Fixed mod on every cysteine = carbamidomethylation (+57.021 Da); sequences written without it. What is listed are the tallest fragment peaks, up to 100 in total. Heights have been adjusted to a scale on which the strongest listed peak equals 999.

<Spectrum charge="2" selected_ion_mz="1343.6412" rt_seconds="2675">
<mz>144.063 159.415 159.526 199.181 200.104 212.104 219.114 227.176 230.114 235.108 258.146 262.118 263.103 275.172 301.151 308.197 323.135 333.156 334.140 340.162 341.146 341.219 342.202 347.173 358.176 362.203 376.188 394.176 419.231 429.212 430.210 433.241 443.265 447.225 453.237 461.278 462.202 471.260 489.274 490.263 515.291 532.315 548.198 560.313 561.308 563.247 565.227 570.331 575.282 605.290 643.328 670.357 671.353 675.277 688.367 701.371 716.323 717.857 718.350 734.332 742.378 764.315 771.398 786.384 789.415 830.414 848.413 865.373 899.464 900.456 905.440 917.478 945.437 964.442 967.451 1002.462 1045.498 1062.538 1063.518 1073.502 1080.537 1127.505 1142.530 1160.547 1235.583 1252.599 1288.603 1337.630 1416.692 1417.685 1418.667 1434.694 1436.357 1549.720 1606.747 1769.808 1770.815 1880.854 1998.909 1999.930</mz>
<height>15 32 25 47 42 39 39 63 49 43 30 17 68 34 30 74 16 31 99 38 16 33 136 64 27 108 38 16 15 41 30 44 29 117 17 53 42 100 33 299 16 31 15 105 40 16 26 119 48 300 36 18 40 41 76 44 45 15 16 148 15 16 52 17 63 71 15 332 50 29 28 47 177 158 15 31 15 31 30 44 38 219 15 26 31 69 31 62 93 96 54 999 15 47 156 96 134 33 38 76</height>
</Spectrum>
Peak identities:
| m/z | ion |
|---|---|
| 275.17 | y2 +QK |
| 362.20 | y3 +S |
| 433.24 | y4 +A |
| 490.26 | y5 +G |
| 605.29 | y6 +N[+0.9840] |
| 734.33 | y7 +E |
| 865.37 | y8 +M |
| 964.44 | y9 +V |
| 1127.51 | y10 +Y |
| 1434.69 | y13 +PPI |
| 717.86 | y13^2+ |
| 1549.72 | y14 +D |
| 1606.75 | y15 +G |
| 1769.81 | y16 +Y |
| 1998.91 | y18 +TQ |
| 227.18 | b2 +LL |
| 342.20 | b3 +N[+0.9840] |
| 489.27 | b4 +F |
| 560.31 | b5 +A |
| 688.37 | b6 +Q |
| 789.42 | b7 +T |
| 917.48 | b8 +Q |
| 1080.54 | b9 +Y |
| 258.15 | y2-NH3 |
| 716.32 | y7-H2O |
| 1416.69 | y13-H2O |
| 1880.85 | y17-NH3 |
| 471.26 | b4-H2O |
| 670.36 | b6-H2O |
| 771.40 | b7-H2O |
| 899.46 | b8-H2O |
| 900.46 | b8-NH3 |
| 1063.52 | b9-NH3 |
| 199.18 | a2 |
| 461.28 | a4 |
| 532.32 | a5 |
| 200.10 | internal AQ |
| 212.10 | internal QT-H2O |
| 219.11 | internal FA |
| 230.11 | internal QT |
| 235.11 | internal N[+0.9840]F-CO |
| 263.10 | internal N[+0.9840]F |
| 301.15 | internal AQT |
| 308.20 | internal PPI |
| 334.14 | internal N[+0.9840]FA |
| 347.17 | internal FAQ |
| 376.19 | internal LN[+0.9840]F |
| 429.21 | internal AQTQ |
| 447.23 | internal LN[+0.9840]FA |
| 462.20 | internal N[+0.9840]FAQ |
| 570.33 | internal PPIYV |
| 701.37 | internal PPIYVM |
| 1417.69 | y13-H2O isotope |
| 1770.82 | y16 isotope |
Top candidate: LLN[+0.9840]FAQTQYGDPPIYVMEN[+0.9840]GASQK, high, 98%
Formula: C120H180N28O40S
Calculated mass: 2685.2632 Da
Error: +1.7 ppm
Explained intensity: 78%
Bond coverage: 19 of 23
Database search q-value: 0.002
Protein's organism: Homo sapiens
Measured neutral mass: 2685.268 Da

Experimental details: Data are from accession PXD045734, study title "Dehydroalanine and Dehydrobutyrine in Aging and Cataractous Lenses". The sample originates from Homo sapiens. Sample conditions: material: lens fiber cells; extract: urea-insoluble fraction. Digestion of the proteins employed trypsin. Measured on Q Exactive (HCD).